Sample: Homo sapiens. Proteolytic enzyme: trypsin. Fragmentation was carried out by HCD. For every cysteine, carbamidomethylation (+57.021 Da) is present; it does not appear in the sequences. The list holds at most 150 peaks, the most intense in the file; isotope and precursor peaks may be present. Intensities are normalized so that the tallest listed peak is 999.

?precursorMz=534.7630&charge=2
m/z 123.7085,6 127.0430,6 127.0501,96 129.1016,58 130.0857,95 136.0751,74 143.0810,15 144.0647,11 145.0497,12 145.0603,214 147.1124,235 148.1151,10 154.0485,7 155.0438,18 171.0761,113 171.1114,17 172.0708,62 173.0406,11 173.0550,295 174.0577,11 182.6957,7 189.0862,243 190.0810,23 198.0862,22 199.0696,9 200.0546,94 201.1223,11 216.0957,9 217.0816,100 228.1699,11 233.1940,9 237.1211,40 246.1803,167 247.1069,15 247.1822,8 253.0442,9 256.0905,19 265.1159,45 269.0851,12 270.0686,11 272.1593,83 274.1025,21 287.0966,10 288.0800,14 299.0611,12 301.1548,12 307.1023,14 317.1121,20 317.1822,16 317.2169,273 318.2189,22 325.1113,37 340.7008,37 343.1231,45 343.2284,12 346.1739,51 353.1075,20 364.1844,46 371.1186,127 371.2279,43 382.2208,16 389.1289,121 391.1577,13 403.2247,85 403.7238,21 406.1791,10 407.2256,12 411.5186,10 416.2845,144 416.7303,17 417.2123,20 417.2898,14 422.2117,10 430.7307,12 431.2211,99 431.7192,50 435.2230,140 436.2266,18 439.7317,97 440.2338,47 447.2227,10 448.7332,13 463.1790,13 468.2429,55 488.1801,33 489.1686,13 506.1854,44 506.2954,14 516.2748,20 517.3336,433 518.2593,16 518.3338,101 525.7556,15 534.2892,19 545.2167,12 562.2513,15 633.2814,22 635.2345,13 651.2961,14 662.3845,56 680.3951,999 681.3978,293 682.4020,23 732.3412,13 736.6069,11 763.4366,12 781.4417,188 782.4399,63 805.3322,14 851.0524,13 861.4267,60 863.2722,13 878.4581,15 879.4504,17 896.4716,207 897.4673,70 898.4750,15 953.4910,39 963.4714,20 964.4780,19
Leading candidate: DGN(deam)TYTVAVK [99%]
PTMs: deamidation on N3
Elemental formula: C46H73N11O18
Error: -1.9 ppm
Cleavages seen: 9 of 9
Organism: Homo sapiens
Order not shown by the fragments: none
Assigned peaks:
147.1124,y1 +K
246.1803,y2 +V
317.2169,y3 +A
416.2845,y4 +V
517.3336,y5 +T
680.3951,y6 +Y
340.7008,y6^2+
781.4417,y7 +T
896.4716,y8 +N(deam)
448.7332,y8^2+
953.4910,y9 +G
173.0550,b2 +DG
288.0800,b3 +N(deam)
389.1289,b4 +T
129.1016,y1-H2O
130.0857,y1-NH3
228.1699,y2-H2O
662.3845,y6-H2O
763.4366,y7-H2O
382.2208,y7-H2O^2+
878.4581,y8-H2O
879.4504,y8-NH3
439.7317,y8-H2O^2+
468.2429,y9-H2O^2+
155.0438,b2-H2O
270.0686,b3-H2O
371.1186,b4-H2O
635.2345,b6-H2O
805.3322,b8-H2O
145.0603,a2
525.7556,precursor-H2O^2+
171.1114,int. VA
189.0862,int. N(deam)T-CO
199.0696,int. N(deam)T-H2O
201.1223,int. TV
217.0816,int. N(deam)T
237.1211,int. TY-CO
247.1069,int. TY-H2O
256.0905,int. GN(deam)T-H2O
265.1159,int. TY
272.1593,int. TVA
274.1025,int. GN(deam)T
346.1739,int. YTV-H2O
364.1844,int. YTV
371.2279,int. TVAV
435.2230,int. YTVA
136.0751,imm Y
148.1151,y1 isotope
174.0577,b2 isotope
247.1822,y2 isotope
318.2189,y3 isotope
417.2898,y4 isotope
436.2266,int. YTVA isotope
440.2338,y8-H2O^2+ isotope
518.3338,y5 isotope
681.3978,y6 isotope
682.4020,y6 2nd isotope
782.4399,y7 isotope
897.4673,y8 isotope
898.4750,y8 2nd isotope